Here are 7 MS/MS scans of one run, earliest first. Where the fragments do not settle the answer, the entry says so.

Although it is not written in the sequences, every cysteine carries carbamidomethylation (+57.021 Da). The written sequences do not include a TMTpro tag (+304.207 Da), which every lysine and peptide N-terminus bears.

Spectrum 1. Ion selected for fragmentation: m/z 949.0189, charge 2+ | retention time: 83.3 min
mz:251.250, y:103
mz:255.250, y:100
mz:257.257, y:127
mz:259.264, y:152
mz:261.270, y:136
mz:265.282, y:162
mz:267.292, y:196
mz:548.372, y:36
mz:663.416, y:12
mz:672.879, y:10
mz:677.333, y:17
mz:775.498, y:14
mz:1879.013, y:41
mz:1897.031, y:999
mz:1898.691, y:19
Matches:
  NEEPYGQLNPK (prob. 0.90)
Precursor error: -0.3 ppm | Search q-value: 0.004
Annotated peaks:
mz:251.250, y:103, label:unassigned
mz:255.250, y:100, label:unassigned
mz:257.257, y:127, label:unassigned
mz:259.264, y:152, label:unassigned
mz:261.270, y:136, label:unassigned
mz:265.282, y:162, label:unassigned
mz:267.292, y:196, label:unassigned
mz:548.372, y:36, label:y2
mz:663.416, y:12, label:unassigned
mz:672.879, y:10, label:unassigned
mz:677.333, y:17, label:b3
mz:775.498, y:14, label:y4
mz:1879.013, y:41, label:unassigned
mz:1897.031, y:999, label:precursor
mz:1898.691, y:19, label:unassigned

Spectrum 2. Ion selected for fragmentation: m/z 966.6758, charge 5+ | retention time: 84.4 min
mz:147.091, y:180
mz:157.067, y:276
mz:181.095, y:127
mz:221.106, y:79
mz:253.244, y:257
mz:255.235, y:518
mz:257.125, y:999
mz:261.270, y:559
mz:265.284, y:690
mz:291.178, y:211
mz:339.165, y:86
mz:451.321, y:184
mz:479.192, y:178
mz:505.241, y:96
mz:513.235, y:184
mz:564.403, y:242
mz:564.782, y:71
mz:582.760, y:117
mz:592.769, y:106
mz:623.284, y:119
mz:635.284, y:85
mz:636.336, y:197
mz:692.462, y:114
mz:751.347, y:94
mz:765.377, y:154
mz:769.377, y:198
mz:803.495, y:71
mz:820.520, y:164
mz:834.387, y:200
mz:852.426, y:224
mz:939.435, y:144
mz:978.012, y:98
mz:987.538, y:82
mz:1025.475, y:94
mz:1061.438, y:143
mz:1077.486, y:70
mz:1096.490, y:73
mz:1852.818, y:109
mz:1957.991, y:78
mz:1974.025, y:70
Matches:
  MAEESSSSSSSSSPTAAISQQQQQQQQQQQQQQQQQLK (prob. 0.60)
Annotated peaks:
mz:147.091, y:180, label:unassigned
mz:157.067, y:276, label:unassigned
mz:181.095, y:127, label:unassigned
mz:221.106, y:79, label:unassigned
mz:253.244, y:257, label:unassigned
mz:255.235, y:518, label:unassigned
mz:257.125, y:999, label:unassigned
mz:261.270, y:559, label:unassigned
mz:265.284, y:690, label:unassigned
mz:291.178, y:211, label:unassigned
mz:339.165, y:86, label:unassigned
mz:451.321, y:184, label:y1
mz:479.192, y:178, label:unassigned
mz:505.241, y:96, label:unassigned
mz:513.235, y:184, label:unassigned
mz:564.403, y:242, label:y2
mz:564.782, y:71, label:unassigned
mz:582.760, y:117, label:unassigned
mz:592.769, y:106, label:unassigned
mz:623.284, y:119, label:unassigned
mz:635.284, y:85, label:unassigned
mz:636.336, y:197, label:b3
mz:692.462, y:114, label:y3
mz:751.347, y:94, label:unassigned
mz:765.377, y:154, label:b4
mz:769.377, y:198, label:unassigned
mz:803.495, y:71, label:y4-NH3
mz:820.520, y:164, label:y4
mz:834.387, y:200, label:b5-H2O
mz:852.426, y:224, label:unassigned
mz:939.435, y:144, label:b6
mz:978.012, y:98, label:unassigned
mz:987.538, y:82, label:unassigned
mz:1025.475, y:94, label:unassigned
mz:1061.438, y:143, label:unassigned
mz:1077.486, y:70, label:unassigned
mz:1096.490, y:73, label:unassigned
mz:1852.818, y:109, label:unassigned
mz:1957.991, y:78, label:unassigned
mz:1974.025, y:70, label:unassigned

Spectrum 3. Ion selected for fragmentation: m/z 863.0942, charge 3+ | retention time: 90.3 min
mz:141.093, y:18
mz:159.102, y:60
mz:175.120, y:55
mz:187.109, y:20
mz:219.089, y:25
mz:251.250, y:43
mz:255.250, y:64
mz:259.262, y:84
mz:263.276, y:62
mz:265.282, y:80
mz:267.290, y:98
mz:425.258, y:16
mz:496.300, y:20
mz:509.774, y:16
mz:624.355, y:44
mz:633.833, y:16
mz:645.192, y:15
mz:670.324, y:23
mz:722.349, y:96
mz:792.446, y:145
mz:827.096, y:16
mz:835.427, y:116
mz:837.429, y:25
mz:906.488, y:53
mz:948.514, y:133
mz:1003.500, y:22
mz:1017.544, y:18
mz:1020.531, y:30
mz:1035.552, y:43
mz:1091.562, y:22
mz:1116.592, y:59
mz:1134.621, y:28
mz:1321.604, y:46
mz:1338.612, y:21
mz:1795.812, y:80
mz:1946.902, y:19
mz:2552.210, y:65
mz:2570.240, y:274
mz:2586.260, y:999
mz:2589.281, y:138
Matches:
  CQEILSVDCSANNPAQAHLR (prob. 0.99)
Precursor error: +0.2 ppm | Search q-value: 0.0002
Annotated peaks:
mz:141.093, y:18, label:unassigned
mz:159.102, y:60, label:unassigned
mz:175.120, y:55, label:y1
mz:187.109, y:20, label:unassigned
mz:219.089, y:25, label:unassigned
mz:251.250, y:43, label:unassigned
mz:255.250, y:64, label:unassigned
mz:259.262, y:84, label:unassigned
mz:263.276, y:62, label:unassigned
mz:265.282, y:80, label:unassigned
mz:267.290, y:98, label:unassigned
mz:425.258, y:16, label:y3
mz:496.300, y:20, label:y4
mz:509.774, y:16, label:unassigned
mz:624.355, y:44, label:y5
mz:633.833, y:16, label:unassigned
mz:645.192, y:15, label:unassigned
mz:670.324, y:23, label:unassigned
mz:722.349, y:96, label:b3
mz:792.446, y:145, label:y7
mz:827.096, y:16, label:unassigned
mz:835.427, y:116, label:b4
mz:837.429, y:25, label:unassigned
mz:906.488, y:53, label:y8
mz:948.514, y:133, label:b5
mz:1003.500, y:22, label:y9-NH3
mz:1017.544, y:18, label:b6-H2O
mz:1020.531, y:30, label:y9
mz:1035.552, y:43, label:b6
mz:1091.562, y:22, label:y10
mz:1116.592, y:59, label:b7-H2O
mz:1134.621, y:28, label:b7
mz:1321.604, y:46, label:y12-NH3
mz:1338.612, y:21, label:y12
mz:1795.812, y:80, label:b13
mz:1946.902, y:19, label:b15-NH3
mz:2552.210, y:65, label:unassigned
mz:2570.240, y:274, label:unassigned
mz:2586.260, y:999, label:unassigned
mz:2589.281, y:138, label:unassigned

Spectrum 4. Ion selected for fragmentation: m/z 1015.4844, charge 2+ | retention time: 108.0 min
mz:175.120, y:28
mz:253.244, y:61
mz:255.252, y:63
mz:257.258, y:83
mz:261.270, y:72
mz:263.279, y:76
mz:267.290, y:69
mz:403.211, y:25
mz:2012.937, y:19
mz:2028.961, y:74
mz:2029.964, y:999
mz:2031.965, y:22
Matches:
  EICNAYTELNDPMR (prob. 0.60)
Annotated peaks:
mz:175.120, y:28, label:y1
mz:253.244, y:61, label:unassigned
mz:255.252, y:63, label:unassigned
mz:257.258, y:83, label:unassigned
mz:261.270, y:72, label:unassigned
mz:263.279, y:76, label:unassigned
mz:267.290, y:69, label:unassigned
mz:403.211, y:25, label:y3
mz:2012.937, y:19, label:unassigned
mz:2028.961, y:74, label:unassigned
mz:2029.964, y:999, label:precursor
mz:2031.965, y:22, label:unassigned

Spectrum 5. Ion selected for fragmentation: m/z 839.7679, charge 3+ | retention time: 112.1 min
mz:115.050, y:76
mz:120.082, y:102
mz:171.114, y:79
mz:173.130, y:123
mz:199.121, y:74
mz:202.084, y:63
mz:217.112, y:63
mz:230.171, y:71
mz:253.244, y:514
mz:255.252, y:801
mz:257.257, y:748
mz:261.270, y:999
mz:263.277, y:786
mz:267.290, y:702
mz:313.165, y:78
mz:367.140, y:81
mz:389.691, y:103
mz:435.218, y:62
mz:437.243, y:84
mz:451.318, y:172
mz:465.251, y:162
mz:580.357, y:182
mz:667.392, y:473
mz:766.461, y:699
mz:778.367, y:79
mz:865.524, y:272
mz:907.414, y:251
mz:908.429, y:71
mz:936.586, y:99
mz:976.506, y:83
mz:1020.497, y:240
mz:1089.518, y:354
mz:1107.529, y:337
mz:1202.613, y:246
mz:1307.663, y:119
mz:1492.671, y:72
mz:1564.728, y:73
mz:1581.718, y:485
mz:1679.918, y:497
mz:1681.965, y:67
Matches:
  CPTDELSLSNCAVVSEK (prob. 0.99)
Precursor error: +2.8 ppm | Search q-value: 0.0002
Annotated peaks:
mz:115.050, y:76, label:unassigned
mz:120.082, y:102, label:unassigned
mz:171.114, y:79, label:unassigned
mz:173.130, y:123, label:unassigned
mz:199.121, y:74, label:unassigned
mz:202.084, y:63, label:unassigned
mz:217.112, y:63, label:unassigned
mz:230.171, y:71, label:unassigned
mz:253.244, y:514, label:unassigned
mz:255.252, y:801, label:unassigned
mz:257.257, y:748, label:unassigned
mz:261.270, y:999, label:unassigned
mz:263.277, y:786, label:unassigned
mz:267.290, y:702, label:unassigned
mz:313.165, y:78, label:unassigned
mz:367.140, y:81, label:unassigned
mz:389.691, y:103, label:unassigned
mz:435.218, y:62, label:unassigned
mz:437.243, y:84, label:a1
mz:451.318, y:172, label:y1
mz:465.251, y:162, label:b1
mz:580.357, y:182, label:y2
mz:667.392, y:473, label:y3
mz:766.461, y:699, label:y4
mz:778.367, y:79, label:b4
mz:865.524, y:272, label:y5
mz:907.414, y:251, label:b5
mz:908.429, y:71, label:unassigned
mz:936.586, y:99, label:unassigned
mz:976.506, y:83, label:unassigned
mz:1020.497, y:240, label:b6
mz:1089.518, y:354, label:b7-H2O
mz:1107.529, y:337, label:b7
mz:1202.613, y:246, label:b8-H2O
mz:1307.663, y:119, label:b9
mz:1492.671, y:72, label:unassigned
mz:1564.728, y:73, label:unassigned
mz:1581.718, y:485, label:b11
mz:1679.918, y:497, label:unassigned
mz:1681.965, y:67, label:unassigned

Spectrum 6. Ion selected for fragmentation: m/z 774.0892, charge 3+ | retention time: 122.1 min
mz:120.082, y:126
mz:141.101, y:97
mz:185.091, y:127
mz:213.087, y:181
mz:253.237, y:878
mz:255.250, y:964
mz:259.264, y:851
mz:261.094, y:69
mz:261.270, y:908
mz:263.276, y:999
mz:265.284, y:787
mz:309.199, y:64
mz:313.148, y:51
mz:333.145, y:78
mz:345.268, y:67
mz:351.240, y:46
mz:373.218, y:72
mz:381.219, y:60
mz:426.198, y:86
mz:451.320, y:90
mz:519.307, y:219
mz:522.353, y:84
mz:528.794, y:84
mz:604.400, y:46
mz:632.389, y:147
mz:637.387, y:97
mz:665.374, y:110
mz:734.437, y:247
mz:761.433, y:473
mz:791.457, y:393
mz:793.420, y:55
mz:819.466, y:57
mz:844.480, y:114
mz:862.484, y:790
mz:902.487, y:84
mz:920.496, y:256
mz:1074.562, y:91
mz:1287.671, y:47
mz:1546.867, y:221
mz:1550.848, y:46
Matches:
  VDIETPDVNIEGPDAK (prob. 0.99)
Precursor error: +0.1 ppm | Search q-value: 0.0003
Annotated peaks:
mz:120.082, y:126, label:unassigned
mz:141.101, y:97, label:unassigned
mz:185.091, y:127, label:unassigned
mz:213.087, y:181, label:unassigned
mz:253.237, y:878, label:unassigned
mz:255.250, y:964, label:unassigned
mz:259.264, y:851, label:unassigned
mz:261.094, y:69, label:unassigned
mz:261.270, y:908, label:unassigned
mz:263.276, y:999, label:unassigned
mz:265.284, y:787, label:unassigned
mz:309.199, y:64, label:unassigned
mz:313.148, y:51, label:unassigned
mz:333.145, y:78, label:unassigned
mz:345.268, y:67, label:unassigned
mz:351.240, y:46, label:unassigned
mz:373.218, y:72, label:unassigned
mz:381.219, y:60, label:unassigned
mz:426.198, y:86, label:int PDVN
mz:451.320, y:90, label:y1
mz:519.307, y:219, label:b2
mz:522.353, y:84, label:y2
mz:528.794, y:84, label:unassigned
mz:604.400, y:46, label:a3
mz:632.389, y:147, label:b3
mz:637.387, y:97, label:y3
mz:665.374, y:110, label:unassigned
mz:734.437, y:247, label:y4
mz:761.433, y:473, label:b4
mz:791.457, y:393, label:y5
mz:793.420, y:55, label:unassigned
mz:819.466, y:57, label:unassigned
mz:844.480, y:114, label:b5-H2O
mz:862.484, y:790, label:b5
mz:902.487, y:84, label:y6-H2O
mz:920.496, y:256, label:y6
mz:1074.562, y:91, label:b7
mz:1287.671, y:47, label:b9
mz:1546.867, y:221, label:unassigned
mz:1550.848, y:46, label:unassigned

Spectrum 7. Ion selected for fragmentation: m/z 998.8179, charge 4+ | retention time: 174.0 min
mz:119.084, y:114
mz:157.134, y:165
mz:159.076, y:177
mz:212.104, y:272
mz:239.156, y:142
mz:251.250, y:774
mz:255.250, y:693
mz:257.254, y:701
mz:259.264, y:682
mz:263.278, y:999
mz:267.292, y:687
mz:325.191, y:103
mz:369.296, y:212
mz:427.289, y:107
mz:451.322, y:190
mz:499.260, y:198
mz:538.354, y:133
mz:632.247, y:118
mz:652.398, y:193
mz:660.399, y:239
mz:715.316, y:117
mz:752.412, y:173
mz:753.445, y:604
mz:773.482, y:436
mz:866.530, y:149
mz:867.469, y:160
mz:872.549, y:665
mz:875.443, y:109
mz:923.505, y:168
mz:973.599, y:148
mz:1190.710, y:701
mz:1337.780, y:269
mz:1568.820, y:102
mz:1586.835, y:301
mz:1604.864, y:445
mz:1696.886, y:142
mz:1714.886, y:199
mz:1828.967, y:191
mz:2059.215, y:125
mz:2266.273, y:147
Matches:
  AIGNIVTGTDEQTQIVIDAGALAVFPNLLTNSK (prob. 0.90)
Precursor error: +7.5 ppm | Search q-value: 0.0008
Annotated peaks:
mz:119.084, y:114, label:unassigned
mz:157.134, y:165, label:unassigned
mz:159.076, y:177, label:unassigned
mz:212.104, y:272, label:unassigned
mz:239.156, y:142, label:unassigned
mz:251.250, y:774, label:unassigned
mz:255.250, y:693, label:unassigned
mz:257.254, y:701, label:unassigned
mz:259.264, y:682, label:unassigned
mz:263.278, y:999, label:unassigned
mz:267.292, y:687, label:unassigned
mz:325.191, y:103, label:int PNL
mz:369.296, y:212, label:unassigned
mz:427.289, y:107, label:unassigned
mz:451.322, y:190, label:y1
mz:499.260, y:198, label:unassigned
mz:538.354, y:133, label:y2
mz:632.247, y:118, label:unassigned
mz:652.398, y:193, label:y3
mz:660.399, y:239, label:b4
mz:715.316, y:117, label:unassigned
mz:752.412, y:173, label:unassigned
mz:753.445, y:604, label:y4
mz:773.482, y:436, label:b5
mz:866.530, y:149, label:y5
mz:867.469, y:160, label:unassigned
mz:872.549, y:665, label:b6
mz:875.443, y:109, label:unassigned
mz:923.505, y:168, label:unassigned
mz:973.599, y:148, label:b7
mz:1190.710, y:701, label:y8
mz:1337.780, y:269, label:y9
mz:1568.820, y:102, label:unassigned
mz:1586.835, y:301, label:b13-H2O
mz:1604.864, y:445, label:b13
mz:1696.886, y:142, label:unassigned
mz:1714.886, y:199, label:b14-H2O
mz:1828.967, y:191, label:b15-NH3
mz:2059.215, y:125, label:unassigned
mz:2266.273, y:147, label:unassigned

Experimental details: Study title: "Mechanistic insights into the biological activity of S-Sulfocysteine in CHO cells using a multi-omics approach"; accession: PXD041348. Sample organism: Cricetulus griseus. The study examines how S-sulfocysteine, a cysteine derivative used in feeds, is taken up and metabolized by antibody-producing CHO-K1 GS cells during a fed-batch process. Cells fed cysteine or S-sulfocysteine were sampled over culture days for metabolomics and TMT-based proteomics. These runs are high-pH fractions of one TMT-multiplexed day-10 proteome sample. Experimental condition: run type: fraction series; strain: CHO-K1 GS; material: cells; extract: tryptic peptides, high pH reversed-phase fraction; fraction: fraction 2. The proteins had been digested by trypsin. Acquired on timsTOF Pro.